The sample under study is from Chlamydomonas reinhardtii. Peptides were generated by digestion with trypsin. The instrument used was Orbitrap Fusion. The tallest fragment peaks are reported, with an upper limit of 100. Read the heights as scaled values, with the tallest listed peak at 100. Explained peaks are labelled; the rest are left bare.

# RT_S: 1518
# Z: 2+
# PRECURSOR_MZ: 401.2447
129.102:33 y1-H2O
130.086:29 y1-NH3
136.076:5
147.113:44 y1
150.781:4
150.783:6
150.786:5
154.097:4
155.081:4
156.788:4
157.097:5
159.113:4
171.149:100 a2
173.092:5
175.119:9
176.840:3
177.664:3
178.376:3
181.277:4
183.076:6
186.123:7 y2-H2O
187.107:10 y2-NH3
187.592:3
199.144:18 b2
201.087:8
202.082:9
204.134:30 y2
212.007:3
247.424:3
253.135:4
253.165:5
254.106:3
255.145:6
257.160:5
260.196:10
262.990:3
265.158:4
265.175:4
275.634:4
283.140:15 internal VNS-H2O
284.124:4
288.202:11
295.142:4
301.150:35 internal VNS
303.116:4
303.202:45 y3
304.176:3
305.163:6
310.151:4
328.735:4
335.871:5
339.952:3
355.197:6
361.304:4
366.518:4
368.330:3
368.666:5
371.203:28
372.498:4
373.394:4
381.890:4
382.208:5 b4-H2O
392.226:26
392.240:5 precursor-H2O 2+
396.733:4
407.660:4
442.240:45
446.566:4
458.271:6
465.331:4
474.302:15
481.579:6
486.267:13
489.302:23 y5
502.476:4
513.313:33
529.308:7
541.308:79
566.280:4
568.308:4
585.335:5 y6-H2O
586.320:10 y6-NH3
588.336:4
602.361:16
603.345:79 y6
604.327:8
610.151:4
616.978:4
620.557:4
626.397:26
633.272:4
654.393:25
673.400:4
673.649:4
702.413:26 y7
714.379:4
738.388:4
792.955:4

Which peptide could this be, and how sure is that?
VVNSVVGK
Probability correct: 0.99

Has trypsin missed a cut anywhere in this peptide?
No missed sites.

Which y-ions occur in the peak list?
y1, y2, y3, y5, y6 and y7.